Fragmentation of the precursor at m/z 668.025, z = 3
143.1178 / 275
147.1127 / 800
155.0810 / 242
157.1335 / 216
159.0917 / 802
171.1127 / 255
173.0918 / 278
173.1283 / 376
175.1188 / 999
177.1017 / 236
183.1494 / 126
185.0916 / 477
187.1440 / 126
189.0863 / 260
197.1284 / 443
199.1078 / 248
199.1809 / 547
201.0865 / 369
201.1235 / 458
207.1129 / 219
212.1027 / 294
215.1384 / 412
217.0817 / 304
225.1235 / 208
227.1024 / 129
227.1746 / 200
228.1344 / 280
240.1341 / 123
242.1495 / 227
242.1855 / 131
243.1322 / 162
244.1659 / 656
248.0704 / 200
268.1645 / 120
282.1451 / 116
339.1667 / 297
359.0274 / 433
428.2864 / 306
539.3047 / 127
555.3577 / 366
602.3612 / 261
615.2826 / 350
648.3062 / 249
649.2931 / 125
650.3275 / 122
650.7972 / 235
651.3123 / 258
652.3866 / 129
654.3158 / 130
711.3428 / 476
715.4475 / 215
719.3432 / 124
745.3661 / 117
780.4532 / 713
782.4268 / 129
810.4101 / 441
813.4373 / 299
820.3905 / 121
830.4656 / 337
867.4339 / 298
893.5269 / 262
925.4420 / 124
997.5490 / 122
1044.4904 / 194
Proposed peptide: [Carbamidomethyl]-RPLDDGVGNQLGALVHQR - favoured, 65%
What each peak is:
175.12,y1
539.30,y4
652.39,y5
780.45,y7
893.53,y8
654.32,b5
711.34,b6
810.41,b7
867.43,b8

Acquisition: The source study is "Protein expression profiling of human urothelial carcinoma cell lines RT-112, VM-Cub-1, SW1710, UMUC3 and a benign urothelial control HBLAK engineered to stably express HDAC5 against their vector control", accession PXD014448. The analysed material came from Homo sapiens. Experimental condition: strain: HBLAK; material: cultured cells; genotype: empty vector control; health: benign urothelial; medium: CnT-Prime epithelial culture medium. The digesting enzyme was trypsin. Spectra from Q Exactive, fragmentation method HCD.